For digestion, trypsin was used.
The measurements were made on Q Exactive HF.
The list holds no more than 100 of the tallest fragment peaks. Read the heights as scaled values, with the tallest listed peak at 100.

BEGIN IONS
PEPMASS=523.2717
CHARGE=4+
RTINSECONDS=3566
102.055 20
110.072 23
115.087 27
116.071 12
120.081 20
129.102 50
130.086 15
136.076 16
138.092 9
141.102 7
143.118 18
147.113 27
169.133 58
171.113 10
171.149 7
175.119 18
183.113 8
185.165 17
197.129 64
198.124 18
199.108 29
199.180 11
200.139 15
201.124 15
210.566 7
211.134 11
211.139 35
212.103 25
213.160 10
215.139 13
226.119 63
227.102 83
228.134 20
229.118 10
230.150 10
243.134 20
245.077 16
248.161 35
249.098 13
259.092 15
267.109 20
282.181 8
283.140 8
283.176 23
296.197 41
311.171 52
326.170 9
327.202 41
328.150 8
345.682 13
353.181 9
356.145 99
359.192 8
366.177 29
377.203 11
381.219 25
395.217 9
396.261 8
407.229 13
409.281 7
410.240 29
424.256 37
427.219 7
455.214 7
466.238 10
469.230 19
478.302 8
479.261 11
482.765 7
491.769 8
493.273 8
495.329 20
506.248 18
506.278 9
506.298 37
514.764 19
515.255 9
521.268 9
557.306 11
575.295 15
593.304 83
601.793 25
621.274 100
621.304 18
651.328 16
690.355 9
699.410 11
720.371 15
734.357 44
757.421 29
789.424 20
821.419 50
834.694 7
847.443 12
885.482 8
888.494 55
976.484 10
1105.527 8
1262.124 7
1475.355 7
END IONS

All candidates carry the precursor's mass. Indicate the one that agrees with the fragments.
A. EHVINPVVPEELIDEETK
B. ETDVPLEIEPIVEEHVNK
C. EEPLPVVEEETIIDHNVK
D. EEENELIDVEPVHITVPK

It is A, EHVINPVVPEELIDEETK. Matched fragment ions of the b and y series: 21 for A, 2 for B, 4 for C and 2 for D.

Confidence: secure
Ions assigned:
| m/z | ion |
|---|---|
| 102.06 | a1 |
| 110.07 | immonium H |
| 116.07 | y2-NH3++ |
| 129.10 | y1-H2O |
| 130.09 | y1-NH3 |
| 147.11 | y1 |
| 230.15 | y2-H2O |
| 248.16 | y2 |
| 249.10 | b2-H2O |
| 267.11 | b2 |
| 296.20 | int PVV |
| 311.17 | int NPV |
| 326.17 | int VPE |
| 327.20 | int VIN |
| 345.68 | b6++ |
| 356.15 | int PEE |
| 359.19 | y3-H2O |
| 366.18 | b3 |
| 377.20 | y3 |
| 395.22 | b7++ |
| 410.24 | int NPVV |
| 424.26 | int VINP |
| 455.21 | int VPEE |
| 469.23 | int PEEL |
| 479.26 | b4 |
| 493.27 | b9++ |
| 506.25 | y4 |
| 575.30 | b5-H2O |
| 593.30 | b5 |
| 601.79 | y10++ |
| 621.27 | y5 |
| 651.33 | y11++ |
| 690.36 | b6 |
| 734.36 | y6 |
| 789.42 | b7 |
| 847.44 | y7 |
| 888.49 | b8 |
| 976.48 | y8 |
| 1105.53 | y9 |